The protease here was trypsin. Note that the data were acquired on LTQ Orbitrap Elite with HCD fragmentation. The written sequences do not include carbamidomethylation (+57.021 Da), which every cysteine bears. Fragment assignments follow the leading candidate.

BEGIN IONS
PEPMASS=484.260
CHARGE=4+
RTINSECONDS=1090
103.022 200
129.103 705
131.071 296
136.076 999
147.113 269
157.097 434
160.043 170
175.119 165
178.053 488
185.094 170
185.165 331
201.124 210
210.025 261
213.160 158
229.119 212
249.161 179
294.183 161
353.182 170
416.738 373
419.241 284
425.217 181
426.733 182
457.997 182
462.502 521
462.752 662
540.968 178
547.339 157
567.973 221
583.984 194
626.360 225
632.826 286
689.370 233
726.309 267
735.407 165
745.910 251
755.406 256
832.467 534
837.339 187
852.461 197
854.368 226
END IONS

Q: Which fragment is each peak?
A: y1+ +R 175.12; y3+ +FP 419.24; y4+ +K 547.34; y6+ +ST 735.41; y7+ +P 832.47; y7++ 416.74; y12++ 689.37; y14+++ +SR 540.97; y15+++ +E 583.98; y16++++ +P 462.50; b2+ +SP 185.09; a2+ 157.10; immonium Y 136.08; y16++++ isotope 462.75

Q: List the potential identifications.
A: SPESRPSVVYPSTKFPR
Confidence: 99%